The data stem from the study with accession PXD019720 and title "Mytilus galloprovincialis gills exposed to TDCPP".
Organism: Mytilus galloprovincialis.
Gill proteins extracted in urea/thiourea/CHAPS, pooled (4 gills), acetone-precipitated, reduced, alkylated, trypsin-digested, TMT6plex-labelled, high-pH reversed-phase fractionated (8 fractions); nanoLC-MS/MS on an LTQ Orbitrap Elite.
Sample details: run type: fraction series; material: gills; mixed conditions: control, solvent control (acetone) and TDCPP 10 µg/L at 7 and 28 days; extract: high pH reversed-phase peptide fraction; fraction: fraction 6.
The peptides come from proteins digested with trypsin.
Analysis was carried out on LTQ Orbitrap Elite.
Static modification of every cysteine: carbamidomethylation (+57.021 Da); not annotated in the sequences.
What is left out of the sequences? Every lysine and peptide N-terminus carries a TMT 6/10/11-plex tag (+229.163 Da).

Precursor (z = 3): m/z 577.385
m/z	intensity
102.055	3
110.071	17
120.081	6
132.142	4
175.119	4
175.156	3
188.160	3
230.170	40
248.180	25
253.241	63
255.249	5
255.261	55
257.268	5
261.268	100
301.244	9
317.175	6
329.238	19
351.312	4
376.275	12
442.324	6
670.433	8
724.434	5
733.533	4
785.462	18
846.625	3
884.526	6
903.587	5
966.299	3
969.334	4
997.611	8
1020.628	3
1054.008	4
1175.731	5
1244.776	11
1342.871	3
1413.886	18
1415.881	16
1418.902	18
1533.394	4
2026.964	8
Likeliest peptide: VILDDVLKK
ID confidence: confident
Runners-up: n/a
Elemental formula: C72[13C]12H147N14[15N]3O20
Calculated monoisotopic mass: 1729.1322 Da
Cleavages seen: 8 of 8
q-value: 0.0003
Species: Mytilus galloprovincialis
Residues the ladder does not order: none
Fragment assignments: 230.170: whole tag, 301.244: a1, 329.238: b1, 376.275: y1, 442.324: b2, 670.433: b4, 733.533: y2, 785.462: b5, 846.625: y3, 884.526: b6, 997.611: b7, 1175.731: y6